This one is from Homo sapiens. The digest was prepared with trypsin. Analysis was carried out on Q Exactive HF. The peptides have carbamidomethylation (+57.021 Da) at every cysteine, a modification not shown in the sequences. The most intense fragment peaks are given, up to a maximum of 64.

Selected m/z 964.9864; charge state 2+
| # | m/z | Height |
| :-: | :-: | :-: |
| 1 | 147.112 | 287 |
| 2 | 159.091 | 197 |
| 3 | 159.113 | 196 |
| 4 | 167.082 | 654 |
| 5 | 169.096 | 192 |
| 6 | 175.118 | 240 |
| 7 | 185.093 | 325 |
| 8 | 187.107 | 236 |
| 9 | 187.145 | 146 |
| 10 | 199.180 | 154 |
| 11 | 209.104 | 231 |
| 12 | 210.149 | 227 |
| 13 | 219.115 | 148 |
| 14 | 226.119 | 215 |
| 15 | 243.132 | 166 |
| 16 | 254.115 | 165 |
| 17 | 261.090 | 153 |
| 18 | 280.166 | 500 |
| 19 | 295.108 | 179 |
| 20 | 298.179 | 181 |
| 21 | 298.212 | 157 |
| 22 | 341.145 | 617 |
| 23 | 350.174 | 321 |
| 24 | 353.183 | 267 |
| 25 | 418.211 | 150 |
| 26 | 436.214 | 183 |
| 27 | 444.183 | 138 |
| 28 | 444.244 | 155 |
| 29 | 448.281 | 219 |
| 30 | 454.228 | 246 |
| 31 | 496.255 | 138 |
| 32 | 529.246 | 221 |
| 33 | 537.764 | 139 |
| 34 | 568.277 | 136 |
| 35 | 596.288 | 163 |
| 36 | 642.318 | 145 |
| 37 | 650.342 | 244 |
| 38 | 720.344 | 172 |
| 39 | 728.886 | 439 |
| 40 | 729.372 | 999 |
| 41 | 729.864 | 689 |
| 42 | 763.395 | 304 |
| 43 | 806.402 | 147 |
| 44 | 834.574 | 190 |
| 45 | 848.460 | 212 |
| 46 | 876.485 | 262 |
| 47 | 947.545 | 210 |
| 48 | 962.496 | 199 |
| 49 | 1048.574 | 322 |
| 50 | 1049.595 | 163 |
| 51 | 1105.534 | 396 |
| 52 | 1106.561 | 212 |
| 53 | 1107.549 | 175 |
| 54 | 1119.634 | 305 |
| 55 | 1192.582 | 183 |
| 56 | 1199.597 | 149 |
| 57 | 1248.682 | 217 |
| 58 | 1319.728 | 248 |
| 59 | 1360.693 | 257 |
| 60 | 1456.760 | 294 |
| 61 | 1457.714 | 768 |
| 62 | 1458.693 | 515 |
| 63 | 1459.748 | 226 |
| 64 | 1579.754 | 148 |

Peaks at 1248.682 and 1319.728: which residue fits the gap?
Gap: 71.046 | Match: alanine (A) | Residue mass: 71.037

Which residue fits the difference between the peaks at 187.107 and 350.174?
The residue matching the gap of 163.067 is tyrosine (Y), residue mass 163.063.

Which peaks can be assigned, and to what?
350.174 = b_3 | 1119.634 = y_11 | 147.112 = y_1 | 1319.728 = y_13 | 650.342 = y_6 | 187.107 = b_2 | 448.281 = y_4 | 1248.682 = y_12 | 947.545 = y_9 | 159.113 = a_2 | 169.096 = b_2-18

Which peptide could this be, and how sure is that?
SVYMEAEATALLSDTSLK
Assignment confidence: near certain, 99%

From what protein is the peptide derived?
Calcium-binding tyrosine phosphorylation-regulated protein (CABYR, O75952), residues 376 to 393.